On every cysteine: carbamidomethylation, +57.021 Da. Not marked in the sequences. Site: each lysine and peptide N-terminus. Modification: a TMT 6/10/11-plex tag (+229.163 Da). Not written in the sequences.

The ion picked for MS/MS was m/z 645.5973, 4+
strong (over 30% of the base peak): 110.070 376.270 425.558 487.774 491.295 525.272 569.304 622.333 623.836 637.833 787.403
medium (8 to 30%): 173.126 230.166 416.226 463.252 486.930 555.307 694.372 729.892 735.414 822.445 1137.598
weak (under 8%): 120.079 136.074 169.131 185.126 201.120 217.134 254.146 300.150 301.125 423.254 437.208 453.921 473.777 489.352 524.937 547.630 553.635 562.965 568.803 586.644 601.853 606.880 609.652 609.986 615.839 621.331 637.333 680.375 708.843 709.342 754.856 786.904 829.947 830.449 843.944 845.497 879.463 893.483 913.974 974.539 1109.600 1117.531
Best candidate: EKEEYHLADLASLMDK
Probability: 99%
Monoisotopic mass: 2578.3921 Da
Error: -12.4 ppm
Matched intensity: 83%
Protein match: Small ribosomal subunit protein mS27 (Mrps27, Q8BK72)
Protein's organism: Mus musculus
Ion assignments: 525.272: b9+++, 569.304: b5++, 637.833: b6++, 622.333: y3+, 110.070: immonium H, 787.403: b9++, 491.295: y2+, 376.270: y1+, 487.774: b4++, 425.558: b6+++, 822.445: y5+, 230.166: intact tag, 694.372: b7++, 735.414: y4+, 463.252: b7+++, 486.930: b8+++, 729.892: b8++, 173.126: internal SL-CO, 1137.598: b5+, 893.483: y6+, 300.150: internal LAD, 913.974: b12-H2O++, 562.965: b10+++, 136.074: immonium Y, 423.254: b3++, 974.539: b4+, 437.208: internal HLAD, 843.944: b10++, 201.120: internal SL, 1109.600: a5+, 185.126: internal LA, 586.644: b11+++, 879.463: b11++, 301.125: internal YH, 845.497: b3+

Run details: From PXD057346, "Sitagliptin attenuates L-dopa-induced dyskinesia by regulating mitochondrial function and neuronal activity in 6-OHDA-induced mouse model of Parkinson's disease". The specimen is from Mus musculus. Experimental condition: run type: fraction series; material: striatum; mixed conditions: vehicle + L-dopa and sitagliptin + L-dopa; fraction: fraction 01. Protease for the digest: trypsin. Instrument: Orbitrap Exploris 240 (fragmentation by HCD).